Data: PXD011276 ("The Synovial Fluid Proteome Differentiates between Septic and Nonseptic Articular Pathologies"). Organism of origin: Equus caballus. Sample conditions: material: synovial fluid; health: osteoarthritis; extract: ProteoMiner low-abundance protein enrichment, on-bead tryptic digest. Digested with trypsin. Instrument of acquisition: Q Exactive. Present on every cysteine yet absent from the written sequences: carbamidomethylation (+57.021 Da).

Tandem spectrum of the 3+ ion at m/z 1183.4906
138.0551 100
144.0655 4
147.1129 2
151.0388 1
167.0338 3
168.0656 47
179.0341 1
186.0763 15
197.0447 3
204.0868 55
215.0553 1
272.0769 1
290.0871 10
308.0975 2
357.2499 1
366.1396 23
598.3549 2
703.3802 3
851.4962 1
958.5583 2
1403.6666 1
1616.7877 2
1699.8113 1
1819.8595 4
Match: N(HexNAc4Hex5NeuGc1)VSSMCSPNSPVPIK with an M+2 precursor
Certainty: 90%
Modifications: an N-glycan of composition HexNAc4Hex5NeuGc1 on N1
Chemical formula: C140H232N24O77S2
Calculated mass: 3545.4418 Da
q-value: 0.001
Protein match: Ig mu chain C region (IGHM, A0A3Q2H908)
Location: 336-350
Taxon: Equus caballus
Order taken from the database: N1-V2, S3-S7, P8-V12, P13-I14
Fragment matches: 147.11 -> y1; 357.25 -> y3; 851.50 -> y8; 1403.67 -> y13; 138.06 -> HexNAc fragment oxonium; 144.07 -> HexNAc fragment oxonium; 168.07 -> HexNAc-2H2O oxonium; 186.08 -> HexNAc-H2O oxonium; 204.09 -> HexNAc oxonium; 290.09 -> NeuGc-H2O oxonium; 308.10 -> NeuGc oxonium; 366.14 -> HexHexNAc oxonium; 1616.79 -> Y0; 1819.86 -> Y1